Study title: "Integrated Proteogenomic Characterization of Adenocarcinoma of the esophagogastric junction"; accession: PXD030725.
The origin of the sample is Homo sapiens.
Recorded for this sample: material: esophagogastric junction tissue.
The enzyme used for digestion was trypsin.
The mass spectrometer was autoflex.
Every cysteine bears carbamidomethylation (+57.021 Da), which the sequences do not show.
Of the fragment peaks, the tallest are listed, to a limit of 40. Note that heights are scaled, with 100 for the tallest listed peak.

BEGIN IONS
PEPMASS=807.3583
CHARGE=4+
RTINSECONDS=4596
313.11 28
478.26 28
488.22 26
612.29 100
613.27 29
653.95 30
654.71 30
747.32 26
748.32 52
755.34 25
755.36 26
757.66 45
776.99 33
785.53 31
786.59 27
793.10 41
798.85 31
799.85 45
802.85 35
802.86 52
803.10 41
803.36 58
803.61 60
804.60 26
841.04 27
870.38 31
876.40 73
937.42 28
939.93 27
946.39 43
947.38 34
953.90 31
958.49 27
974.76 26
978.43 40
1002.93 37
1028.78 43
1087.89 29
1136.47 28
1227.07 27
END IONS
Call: CPETLFQPSFIGMESAGIHETTYNSIMK, carrying a potassium ion in place of a proton (+37.956 Da) at an undetermined site
Confidence: uncertain
Neutral mass: 3225.404 Da
Annotation:
* 612.29 = y10++
* 876.40 = b7
* 748.32 = b6
* 802.86 = parent-H2O++++
* 803.10 = parent-NH3++++
* 953.90 = y17++
* 478.26 = y4
* 755.36 = y6